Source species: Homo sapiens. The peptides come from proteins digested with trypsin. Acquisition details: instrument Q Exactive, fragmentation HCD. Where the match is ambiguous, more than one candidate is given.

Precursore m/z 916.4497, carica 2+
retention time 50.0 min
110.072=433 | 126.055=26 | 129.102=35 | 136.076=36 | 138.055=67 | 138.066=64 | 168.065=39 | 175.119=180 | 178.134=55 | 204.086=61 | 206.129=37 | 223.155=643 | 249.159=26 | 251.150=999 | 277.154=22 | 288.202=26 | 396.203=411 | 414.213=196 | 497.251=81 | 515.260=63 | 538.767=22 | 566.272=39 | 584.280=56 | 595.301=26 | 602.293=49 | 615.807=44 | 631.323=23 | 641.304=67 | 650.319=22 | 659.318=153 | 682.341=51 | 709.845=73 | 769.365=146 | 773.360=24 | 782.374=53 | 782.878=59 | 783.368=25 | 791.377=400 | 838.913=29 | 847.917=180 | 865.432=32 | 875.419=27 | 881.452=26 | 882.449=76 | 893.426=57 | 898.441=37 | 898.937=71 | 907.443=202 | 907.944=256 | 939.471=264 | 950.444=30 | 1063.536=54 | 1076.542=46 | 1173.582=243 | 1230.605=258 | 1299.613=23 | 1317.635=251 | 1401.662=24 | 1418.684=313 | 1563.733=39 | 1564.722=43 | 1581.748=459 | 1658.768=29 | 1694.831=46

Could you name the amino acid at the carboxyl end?
Arginine, symbol R.

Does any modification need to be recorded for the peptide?
Yes: carbamidomethylation on C13.

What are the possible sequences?
HLYTSGPHGLSSC[+57.0215]FLR
Estimated confidence: 0.99
Alternatives: n/a

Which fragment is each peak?
110.072 imm H
136.076 imm Y
175.119 y1
223.155 a2
249.159 internal-LY-28
251.150 b2
277.154 internal-LY
288.202 y2
396.203 b3-18
414.213 b3
497.251 b4-18
515.260 b4
538.767 y9(2+)
584.280 b5-18
595.301 y4
602.293 b5
615.807 y11(2+)
631.323 a6
641.304 b6-18
650.319 y12-18(2+)
659.318 b6
709.845 y13(2+)
769.365 y6
782.374 y14-18(2+)
782.878 y14-18(2+) iso1
791.377 y14(2+)
838.913 y15-18(2+)
847.917 y15(2+)
865.432 a8
875.419 b8-18
882.449 y7
893.426 b8
907.443 precursor-18(2+)
907.944 precursor-17(2+)
939.471 y8
950.444 b9
1063.536 b10
1173.582 y10
1230.605 y11
1317.635 y12
1401.662 y13-17
1418.684 y13
1563.733 y14-18
1564.722 y14-17
1581.748 y14
1694.831 y15

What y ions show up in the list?
y1, y2, y4, y6, y7, y8, y9, y10, y11, y12, y13, y14 and y15.

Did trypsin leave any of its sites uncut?
No, none.

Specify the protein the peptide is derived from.
Fibroblast growth factor 19 (FGF19, O95750), residues 46 to 61.